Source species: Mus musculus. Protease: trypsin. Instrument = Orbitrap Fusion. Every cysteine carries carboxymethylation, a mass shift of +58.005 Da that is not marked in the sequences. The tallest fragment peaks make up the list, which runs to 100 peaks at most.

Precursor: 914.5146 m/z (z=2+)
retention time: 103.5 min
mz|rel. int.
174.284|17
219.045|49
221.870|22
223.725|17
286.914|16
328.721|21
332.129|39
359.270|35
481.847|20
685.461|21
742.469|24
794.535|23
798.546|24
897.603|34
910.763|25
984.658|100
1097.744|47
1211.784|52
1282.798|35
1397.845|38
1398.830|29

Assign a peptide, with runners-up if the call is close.
GCIVDANLSVLNLVIVK (confidence 99%)

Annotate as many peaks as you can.
b2 = 219.05, b3 = 332.13, y3 = 359.27, y6 = 685.46, y7 = 798.55, y8 = 897.60, y9 = 984.66, y10 = 1097.74, y11 = 1211.78, y12 = 1282.80, y13 = 1397.85

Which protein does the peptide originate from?
Small ribosomal subunit protein eS6 (Rps6, P62754), residues 99 to 115.

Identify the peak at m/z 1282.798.
Assignment for m/z 1282.798: y12, i.e. the last 12 residues (ANLSVLNLVIVK), charge 1+.

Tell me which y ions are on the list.
y3, y6, y7, y8, y9, y10, y11, y12 and y13.